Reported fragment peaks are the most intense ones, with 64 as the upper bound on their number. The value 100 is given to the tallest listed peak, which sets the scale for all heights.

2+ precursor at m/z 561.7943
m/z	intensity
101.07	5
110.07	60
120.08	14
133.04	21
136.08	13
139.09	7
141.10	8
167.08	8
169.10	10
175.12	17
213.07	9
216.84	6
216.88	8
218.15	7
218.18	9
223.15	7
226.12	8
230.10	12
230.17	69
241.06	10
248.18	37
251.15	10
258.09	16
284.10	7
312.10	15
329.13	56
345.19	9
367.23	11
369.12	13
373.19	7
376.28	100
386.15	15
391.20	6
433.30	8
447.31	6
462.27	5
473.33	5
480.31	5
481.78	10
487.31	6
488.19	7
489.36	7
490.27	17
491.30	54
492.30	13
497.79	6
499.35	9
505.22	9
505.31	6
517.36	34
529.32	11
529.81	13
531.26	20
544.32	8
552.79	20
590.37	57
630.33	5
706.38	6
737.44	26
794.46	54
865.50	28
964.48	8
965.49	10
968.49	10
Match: C[Carbamidomethyl]PAGFVDK[TMT6plex]
Confidence: 99%
Lower-ranked matches: n/a
Modified residues: carbamidomethylation on C1 and a TMT 6/10/11-plex tag on K8
Molecular formula: C47[13C]4H80N11[15N]O14S
Explained intensity: 54%
Bonds covered: 7 of 7
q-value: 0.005
Residues the ladder does not order: none
Assigned peaks:
ion	m/z
immonium F	120.08
a1	133.04
int PA-CO	141.10
int PA	169.10
int PAG	226.12
a2	230.10
whole tag	230.17
b2	258.09
b3	329.13
int PAGF	373.19
y1	376.28
b4	386.15
y7 2+	481.78
y2	491.30
p-H2O 2+	552.79
y3	590.37
y4	737.44
y5	794.46
y6	865.50

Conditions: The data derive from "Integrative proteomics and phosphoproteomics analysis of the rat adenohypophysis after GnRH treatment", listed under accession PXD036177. Origin (species): Rattus norvegicus. Conditions of this sample: material: adenohypophysis; multiplexed conditions: negative control and GnRH (gonadorelin) treated. Protein digestion was performed with trypsin. Recorded with HCD fragmentation (instrument: Q Exactive HF).